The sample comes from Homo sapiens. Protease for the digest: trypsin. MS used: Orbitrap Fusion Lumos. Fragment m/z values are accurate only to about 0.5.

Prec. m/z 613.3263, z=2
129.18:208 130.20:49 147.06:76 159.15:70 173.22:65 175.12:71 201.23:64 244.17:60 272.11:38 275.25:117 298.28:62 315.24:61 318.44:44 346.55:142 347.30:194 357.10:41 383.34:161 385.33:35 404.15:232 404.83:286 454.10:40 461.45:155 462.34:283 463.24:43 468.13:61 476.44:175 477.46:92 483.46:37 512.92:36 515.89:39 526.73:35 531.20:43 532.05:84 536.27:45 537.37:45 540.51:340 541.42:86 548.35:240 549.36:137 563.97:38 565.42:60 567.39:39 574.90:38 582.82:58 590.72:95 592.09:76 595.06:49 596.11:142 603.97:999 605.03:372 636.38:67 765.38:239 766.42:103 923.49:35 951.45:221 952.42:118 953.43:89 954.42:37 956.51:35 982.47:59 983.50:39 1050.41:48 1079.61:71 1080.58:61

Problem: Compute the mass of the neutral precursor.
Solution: Result 1224.638 Da; calc: (m/z − 1.00728) × 2.

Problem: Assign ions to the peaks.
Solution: {"y1": 147.06, "y2": 275.25, "y3": 461.45, "y7": 956.51, "b3": 385.33, "b5": 636.38, "b6": 765.38, "b6++": 383.34, "b7": 951.45, "b7++": 476.44, "b8": 1079.61, "b8++": 540.51, "y1-H2O": 129.18, "a7": 923.49, "parent-H2O++": 603.97, "imm(W)": 159.15, "b6 isotope": 766.42, "b7 isotope": 952.42, "b8 isotope": 1080.58}

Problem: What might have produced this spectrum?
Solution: LRDNHEWKK, 99%